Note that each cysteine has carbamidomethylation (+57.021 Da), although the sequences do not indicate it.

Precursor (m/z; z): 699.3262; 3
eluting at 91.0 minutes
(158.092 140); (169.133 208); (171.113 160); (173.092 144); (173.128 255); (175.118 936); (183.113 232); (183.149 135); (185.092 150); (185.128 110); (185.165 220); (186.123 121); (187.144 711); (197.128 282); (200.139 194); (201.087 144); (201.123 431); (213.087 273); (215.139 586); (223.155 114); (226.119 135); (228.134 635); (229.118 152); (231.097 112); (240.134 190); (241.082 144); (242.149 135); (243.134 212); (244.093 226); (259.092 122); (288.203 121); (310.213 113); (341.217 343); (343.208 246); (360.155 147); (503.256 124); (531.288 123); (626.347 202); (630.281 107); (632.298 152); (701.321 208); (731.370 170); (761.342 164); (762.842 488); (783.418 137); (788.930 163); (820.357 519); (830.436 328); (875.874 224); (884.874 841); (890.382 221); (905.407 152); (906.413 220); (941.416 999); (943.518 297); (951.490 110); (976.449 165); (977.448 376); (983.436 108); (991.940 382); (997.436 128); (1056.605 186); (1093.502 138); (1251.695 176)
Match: LTIEDLEEQLEEEEQAR, carrying a sodium ion in place of a proton (+21.982 Da) at an undetermined site [0.90]
Interpreted peaks:
ion	m/z
y15++	941.416
y1	175.118
y14++	884.874
a2	187.144
b2	215.139
y13++	820.357
y12++	762.842
int(DL-CO)	201.123
y16++	991.940
b2-H2O	197.128
y14-H2O++	875.874
y7	890.382
int(IE)	243.134
y6	761.342
int(DL)	229.118
y5	632.298
int(EE-H2O)	241.082
y1-NH3	158.092
b9	1093.502
int(QL)	242.149
y4	503.256
int(EE)	259.092
b3-H2O	310.213
int(EE-CO)	231.097
y16-NH3++	983.436

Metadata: Species in the dataset: Homo sapiens and Doryteuthis pealeii. Proteolysis was carried out with trypsin. Fragmentation by HCD; spectra measured on Orbitrap Exploris 480.